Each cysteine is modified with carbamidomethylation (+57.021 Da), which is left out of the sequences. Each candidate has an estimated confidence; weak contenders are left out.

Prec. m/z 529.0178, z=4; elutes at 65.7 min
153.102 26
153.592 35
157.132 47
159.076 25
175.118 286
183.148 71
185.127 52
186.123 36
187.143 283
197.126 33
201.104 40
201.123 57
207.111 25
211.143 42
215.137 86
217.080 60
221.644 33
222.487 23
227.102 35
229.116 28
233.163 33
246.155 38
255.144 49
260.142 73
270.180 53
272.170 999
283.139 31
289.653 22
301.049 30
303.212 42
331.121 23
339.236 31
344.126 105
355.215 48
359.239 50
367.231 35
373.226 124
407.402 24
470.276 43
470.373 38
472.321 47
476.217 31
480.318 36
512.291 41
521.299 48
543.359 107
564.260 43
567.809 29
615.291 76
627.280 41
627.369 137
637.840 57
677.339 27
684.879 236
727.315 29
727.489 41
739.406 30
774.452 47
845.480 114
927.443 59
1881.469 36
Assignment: MKLPIFLDNHSTTPMDPR
Estimated probability: 90%
Monoisotopic mass: 2112.0496 Da
Matched intensity: 41%
Observed mass: 2112.042 Da
Stretches of unproven order: M1-K2, I5-T13, P14-D16
Assigned peaks: 175.12 (y1), 255.14 (y2-NH3), 260.14 (b2), 272.17 (y2), 339.24 (int(KLP)), 344.13 (int(PMD)), 355.22 (b3-H2O), 373.23 (b3), 470.28 (b4), 615.29 (y5)

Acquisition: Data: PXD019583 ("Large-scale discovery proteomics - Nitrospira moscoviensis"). The sample material stems from Nitrospira moscoviensis. Experimental condition: run type: fraction series; strain: M-1; genome: NZ_CP011801.1; material: cells; medium: NOB mineral salts medium with nitrite; setting: membrane bioreactor, steady state; extract: soluble protein fraction, high pH reversed-phase fractionated; fraction: high pH fraction 8. Cleaved with trypsin. Acquired on Q Exactive.